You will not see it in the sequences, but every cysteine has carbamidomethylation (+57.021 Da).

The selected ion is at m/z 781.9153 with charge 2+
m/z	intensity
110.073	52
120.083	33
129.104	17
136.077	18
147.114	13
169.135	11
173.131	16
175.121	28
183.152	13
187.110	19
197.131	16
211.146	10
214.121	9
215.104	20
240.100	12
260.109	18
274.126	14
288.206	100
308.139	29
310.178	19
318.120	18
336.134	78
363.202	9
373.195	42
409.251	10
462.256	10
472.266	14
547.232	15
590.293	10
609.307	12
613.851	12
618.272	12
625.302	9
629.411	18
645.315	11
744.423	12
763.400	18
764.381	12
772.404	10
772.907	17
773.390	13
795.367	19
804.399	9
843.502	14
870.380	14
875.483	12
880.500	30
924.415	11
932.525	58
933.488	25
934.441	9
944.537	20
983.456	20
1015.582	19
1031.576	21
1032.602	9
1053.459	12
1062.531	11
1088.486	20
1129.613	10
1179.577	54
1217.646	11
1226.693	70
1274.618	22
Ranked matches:
- DVMDAVGSNIVVSTR: 65%
- something else: 35%
Peak assignments:
m/z 175.121: y1
m/z 187.110: a2
m/z 215.104: b2
m/z 363.202: y3
m/z 772.907: p-H2O++
m/z 773.390: p-NH3++
m/z 875.483: y8
m/z 932.525: y9
m/z 1031.576: y10
m/z 1217.646: y12

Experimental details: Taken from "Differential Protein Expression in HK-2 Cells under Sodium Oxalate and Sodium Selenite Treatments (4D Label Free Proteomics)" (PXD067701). Organism: Homo sapiens. Recorded for this sample: strain: HK-2; material: cells. Proteins were proteolysed with trypsin. Data were collected with HCD fragmentation on Q Exactive.